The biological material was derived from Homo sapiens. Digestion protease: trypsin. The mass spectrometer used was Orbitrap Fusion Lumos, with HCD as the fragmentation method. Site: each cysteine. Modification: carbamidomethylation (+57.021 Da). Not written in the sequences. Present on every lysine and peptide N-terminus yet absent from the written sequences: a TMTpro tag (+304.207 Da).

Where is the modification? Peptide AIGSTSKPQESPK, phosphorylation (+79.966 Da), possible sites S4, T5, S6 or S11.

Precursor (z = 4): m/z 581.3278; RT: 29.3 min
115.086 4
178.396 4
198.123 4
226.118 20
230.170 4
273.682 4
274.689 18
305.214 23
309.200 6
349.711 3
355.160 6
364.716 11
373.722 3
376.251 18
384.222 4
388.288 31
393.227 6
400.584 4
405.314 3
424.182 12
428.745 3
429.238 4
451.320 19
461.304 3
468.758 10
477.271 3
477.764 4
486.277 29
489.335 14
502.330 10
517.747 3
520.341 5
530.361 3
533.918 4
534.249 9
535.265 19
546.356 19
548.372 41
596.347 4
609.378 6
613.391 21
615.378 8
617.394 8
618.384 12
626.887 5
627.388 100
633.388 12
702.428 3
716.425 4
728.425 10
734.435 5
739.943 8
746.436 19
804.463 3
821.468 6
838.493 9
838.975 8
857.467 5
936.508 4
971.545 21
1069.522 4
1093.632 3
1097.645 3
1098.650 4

The fragment evidence, y6(2+) at 535.265, b7(2+) at 627.388 and b9(2+) at 739.943, agrees with S11 but not with S6. Putting the modification on S11 matches y6(2+) at 535.265, b7(2+) at 627.388 and b9(2+) at 739.943; putting it on T5 does not. The ions y6(2+) at 535.265, b7(2+) at 627.388 and b4 at 633.388 fit S11 and not S4. Site assignment: S11 (AIGSTSKPQES(+79.97)PK).

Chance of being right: 99%
Peak labels: {"198.12": "internal-PQ-28", "226.12": "internal-PQ", "274.69": "y2(2+)", "305.21": "whole tag", "309.20": "y3-98(2+)", "355.16": "internal-PQE", "373.72": "y4-98(2+)", "376.25": "b1", "451.32": "y1", "486.28": "y6-98(2+)", "489.34": "b2", "502.33": "internal-SK-18", "520.34": "internal-SK", "530.36": "y2-18", "535.27": "y6(2+)", "546.36": "b3", "548.37": "y2", "615.38": "b4-18", "617.39": "y3-98", "618.38": "b7-18(2+)", "627.39": "b7(2+)", "633.39": "b4", "702.43": "y7-98(2+)", "716.43": "b5-18", "734.44": "b5", "739.94": "b9(2+)", "746.44": "y4-98", "804.46": "b10(2+)", "821.47": "b6", "838.98": "b11-98(2+)", "971.55": "y6-98", "1069.52": "y6"}